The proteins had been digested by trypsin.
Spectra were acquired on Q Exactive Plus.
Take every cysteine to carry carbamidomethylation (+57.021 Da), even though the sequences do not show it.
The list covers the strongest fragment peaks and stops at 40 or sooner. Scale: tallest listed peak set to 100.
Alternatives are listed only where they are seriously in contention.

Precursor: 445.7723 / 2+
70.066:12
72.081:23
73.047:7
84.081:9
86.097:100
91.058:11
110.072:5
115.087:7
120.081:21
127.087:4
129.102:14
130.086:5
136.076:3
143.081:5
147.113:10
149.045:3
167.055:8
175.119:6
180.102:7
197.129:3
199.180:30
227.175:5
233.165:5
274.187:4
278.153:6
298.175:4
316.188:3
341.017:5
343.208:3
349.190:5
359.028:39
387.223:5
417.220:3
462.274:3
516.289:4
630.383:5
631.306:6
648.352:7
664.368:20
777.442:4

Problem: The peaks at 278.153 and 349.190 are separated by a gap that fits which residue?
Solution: The gap comes to 71.037. The residue that fits is alanine (A), residue mass 71.037.

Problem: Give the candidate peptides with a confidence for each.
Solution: IITTLAMK, probability 99%

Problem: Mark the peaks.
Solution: 86.097 = L/I immonium, 199.180 = a2, 664.368 = y6, 129.102 = y1-H2O, 147.113 = y1, 84.081 = K-NH3 immonium, 278.153 = y2, 349.190 = y3, 130.086 = y1-NH3, 227.175 = b2, 387.223 = int(TTLA), 298.175 = int(ITT-H2O), 462.274 = y4, 316.188 = int(ITT)

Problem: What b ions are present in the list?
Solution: b2.

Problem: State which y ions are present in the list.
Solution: y1, y2, y3, y4 and y6.

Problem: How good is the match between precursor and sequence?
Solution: The computed m/z is 445.7726; the error is therefore -0.7 ppm.

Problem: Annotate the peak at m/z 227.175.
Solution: m/z 227.175 is labelled b2, which refers to the first 2 residues (II), charge 1+.